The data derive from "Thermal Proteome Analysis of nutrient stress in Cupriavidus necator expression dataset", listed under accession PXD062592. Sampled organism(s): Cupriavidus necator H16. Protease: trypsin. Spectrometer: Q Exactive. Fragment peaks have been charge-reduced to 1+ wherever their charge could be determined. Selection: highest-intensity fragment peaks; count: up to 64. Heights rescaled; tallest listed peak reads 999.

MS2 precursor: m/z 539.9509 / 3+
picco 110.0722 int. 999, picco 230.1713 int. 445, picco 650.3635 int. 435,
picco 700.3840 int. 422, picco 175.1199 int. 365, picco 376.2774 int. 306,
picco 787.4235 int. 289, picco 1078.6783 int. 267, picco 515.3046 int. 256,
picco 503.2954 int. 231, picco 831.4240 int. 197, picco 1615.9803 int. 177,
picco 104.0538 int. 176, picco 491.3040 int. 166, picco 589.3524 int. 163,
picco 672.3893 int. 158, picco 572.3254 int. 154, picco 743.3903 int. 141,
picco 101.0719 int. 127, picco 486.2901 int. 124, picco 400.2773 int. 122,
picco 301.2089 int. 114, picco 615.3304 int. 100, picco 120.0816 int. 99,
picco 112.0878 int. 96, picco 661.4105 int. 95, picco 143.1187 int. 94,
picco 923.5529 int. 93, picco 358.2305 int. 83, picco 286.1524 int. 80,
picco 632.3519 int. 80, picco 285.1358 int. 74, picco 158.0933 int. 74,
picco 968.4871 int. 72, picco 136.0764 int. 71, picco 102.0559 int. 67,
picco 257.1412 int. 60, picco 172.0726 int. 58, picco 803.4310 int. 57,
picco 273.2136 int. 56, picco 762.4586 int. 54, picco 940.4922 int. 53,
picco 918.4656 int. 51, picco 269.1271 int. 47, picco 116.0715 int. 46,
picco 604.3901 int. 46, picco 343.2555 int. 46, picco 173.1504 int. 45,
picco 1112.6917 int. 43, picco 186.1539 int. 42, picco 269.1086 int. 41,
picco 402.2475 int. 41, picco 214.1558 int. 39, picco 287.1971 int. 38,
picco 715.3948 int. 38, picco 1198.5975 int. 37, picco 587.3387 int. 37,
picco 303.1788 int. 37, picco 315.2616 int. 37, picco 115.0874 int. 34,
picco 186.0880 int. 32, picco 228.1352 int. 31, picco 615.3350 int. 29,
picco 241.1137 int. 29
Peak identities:
* 175.12 = y1
* 303.18 = y2
* 402.25 = y3
* 503.30 = y4
* 650.36 = y5
* 787.42 = y6
* 918.47 = y7
* 301.21 = b1
* 400.28 = b2
* 515.30 = b3
* 572.33 = b4
* 700.38 = b5
* 831.42 = b6
* 968.49 = b7
* 158.09 = y1-NH3
* 286.15 = y2-NH3
* 632.35 = y5-H2O
* 1198.60 = b9-H2O
* 273.21 = a1
* 672.39 = a5
* 803.43 = a6
* 940.49 = a7
* 186.09 = GQ internal
* 228.14 = VQ internal
* 241.11 = MH-CO internal
* 257.14 = HF-CO internal
* 269.11 = MH internal
* 285.14 = HF internal
* 101.07 = imm(Q)
* 104.05 = imm(M)
* 110.07 = imm(H)
* 112.09 = imm(R-NH3)
* 120.08 = imm(F)
* 230.17 = tag ion
Interpretation: (tmt)-AVDGQMHFTVQR
Probability correct: 0.99
Modifications: a TMT 6/10/11-plex tag on the N-terminus | Formula: C67[13C]4H113N20[15N]O20S | Calculated monoisotopic mass: 1616.8296 Da | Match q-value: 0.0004 | Organism: Cupriavidus necator | Observed mass: 1616.831 Da